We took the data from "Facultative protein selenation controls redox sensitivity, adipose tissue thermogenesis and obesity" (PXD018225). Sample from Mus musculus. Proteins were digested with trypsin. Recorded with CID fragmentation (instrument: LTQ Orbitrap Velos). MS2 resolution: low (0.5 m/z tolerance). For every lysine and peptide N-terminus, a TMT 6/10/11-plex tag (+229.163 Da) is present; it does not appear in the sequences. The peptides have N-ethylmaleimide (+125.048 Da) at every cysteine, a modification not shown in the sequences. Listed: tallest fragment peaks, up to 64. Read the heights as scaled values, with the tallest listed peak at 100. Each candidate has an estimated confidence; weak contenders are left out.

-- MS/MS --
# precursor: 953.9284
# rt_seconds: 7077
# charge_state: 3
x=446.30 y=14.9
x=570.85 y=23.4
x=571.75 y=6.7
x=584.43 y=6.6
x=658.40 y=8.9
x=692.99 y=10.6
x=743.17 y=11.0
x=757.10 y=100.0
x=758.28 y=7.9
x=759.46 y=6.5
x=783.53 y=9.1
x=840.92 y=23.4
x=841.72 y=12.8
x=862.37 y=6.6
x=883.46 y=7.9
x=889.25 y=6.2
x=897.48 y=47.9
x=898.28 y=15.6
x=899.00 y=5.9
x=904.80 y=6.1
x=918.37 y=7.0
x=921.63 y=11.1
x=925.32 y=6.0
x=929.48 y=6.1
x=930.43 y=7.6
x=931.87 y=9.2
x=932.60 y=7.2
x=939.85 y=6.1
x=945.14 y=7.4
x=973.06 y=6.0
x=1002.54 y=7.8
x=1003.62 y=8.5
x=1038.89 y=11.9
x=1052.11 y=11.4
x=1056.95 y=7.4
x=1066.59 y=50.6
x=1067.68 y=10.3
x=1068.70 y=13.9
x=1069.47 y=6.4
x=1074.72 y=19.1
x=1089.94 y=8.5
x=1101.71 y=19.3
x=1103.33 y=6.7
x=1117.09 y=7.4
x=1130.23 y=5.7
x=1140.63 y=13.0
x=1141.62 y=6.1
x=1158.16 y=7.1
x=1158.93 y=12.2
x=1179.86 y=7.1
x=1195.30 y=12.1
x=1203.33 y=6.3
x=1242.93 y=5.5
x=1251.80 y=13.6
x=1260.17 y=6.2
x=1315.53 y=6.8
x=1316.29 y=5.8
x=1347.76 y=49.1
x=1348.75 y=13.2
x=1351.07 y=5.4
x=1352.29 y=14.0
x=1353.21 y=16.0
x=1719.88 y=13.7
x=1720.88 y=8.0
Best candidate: QLLQAKPFQPALPLVVLVPSSR
Match confidence: 99%
Not ruled out: none
Modifications: only the fixed ones | Formula: C129[13C]8H229N31[15N]2O32 | Precursor error: +4.1 ppm | Matched intensity: 62% | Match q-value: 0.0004 | Protein: Germinal-center associated nuclear protein (Mcm3ap, Q9WUU9)
Labelled peaks: y4+ (446.30), b6++ (570.85), b3+ (584.43), y6+ (658.40), b8++ or y17+++ (692.99), b9++ (757.10), b5+ (783.53), b11++ (840.92), b12++ (897.48), b14++ (1002.54), y17++ (1038.89), b15++ (1052.11), y10+ (1066.59), y10+ isotope (1067.68), y18++ (1074.72), b16++ (1101.71), b6+ (1140.63), b6+ isotope (1141.62), b17++ (1158.16), y20++ (1195.30), y21++ (1251.80), y13+ (1347.76), y13+ isotope (1348.75), y16+ (1719.88), y16+ isotope (1720.88)